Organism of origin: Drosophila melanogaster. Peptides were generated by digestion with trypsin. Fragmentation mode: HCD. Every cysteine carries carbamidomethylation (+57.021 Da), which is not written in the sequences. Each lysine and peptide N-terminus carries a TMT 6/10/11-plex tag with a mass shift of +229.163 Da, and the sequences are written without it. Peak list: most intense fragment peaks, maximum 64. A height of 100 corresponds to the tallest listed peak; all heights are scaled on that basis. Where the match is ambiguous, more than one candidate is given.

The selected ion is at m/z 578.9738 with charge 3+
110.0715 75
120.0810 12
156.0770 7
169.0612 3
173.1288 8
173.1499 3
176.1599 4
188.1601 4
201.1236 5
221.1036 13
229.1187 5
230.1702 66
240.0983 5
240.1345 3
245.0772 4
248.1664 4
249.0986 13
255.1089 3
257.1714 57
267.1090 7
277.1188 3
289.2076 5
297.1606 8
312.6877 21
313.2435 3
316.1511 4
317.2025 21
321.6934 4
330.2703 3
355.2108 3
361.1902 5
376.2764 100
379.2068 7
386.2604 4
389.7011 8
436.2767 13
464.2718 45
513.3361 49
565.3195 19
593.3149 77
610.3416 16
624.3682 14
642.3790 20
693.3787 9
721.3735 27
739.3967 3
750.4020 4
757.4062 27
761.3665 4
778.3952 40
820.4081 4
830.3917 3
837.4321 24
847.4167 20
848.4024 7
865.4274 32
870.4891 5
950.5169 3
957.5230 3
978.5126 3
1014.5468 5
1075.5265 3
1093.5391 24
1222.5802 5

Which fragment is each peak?
y1 +K (376.28), y2 +H (513.34), y2^2+ (257.17), y3 +E (642.38), y3^2+ (321.69), y4 +D (757.41), y4^2+ (379.21), y5 +L (870.49), y6 +S (957.52), y7 +G (1014.55), b1 +S (317.20), b2 +F (464.27), b3 +E (593.31), b4 +Q (721.37), b5 +G (778.40), b6 +S (865.43), b7 +L (978.51), b8 +D (1093.54), b9 +E (1222.58), y3-H2O (624.37), y3-H2O^2+ (312.69), y4-H2O (739.40), b5-NH3 (761.37), b6-H2O (847.42), b6-NH3 (848.40), b8-H2O (1075.53), a1 (289.21), a2 (436.28), a3 (565.32), a4 (693.38), a5 (750.40), a6 (837.43), a7 (950.52), int. SL-CO (173.13), int. SL (201.12), int. LD (229.12), int. DE (245.08), int. EH-H2O (249.10), int. EH (267.11), int. FE (277.12), int. SLD (316.15), imm. H (110.07), imm. F (120.08), whole tag (230.17)

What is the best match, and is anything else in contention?
SFEQGSLDEHK (confidence 99%)

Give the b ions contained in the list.
b1, b2, b3, b4, b5, b6, b7, b8 and b9.

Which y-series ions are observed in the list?
y1, y2, y3, y4, y5, y6 and y7.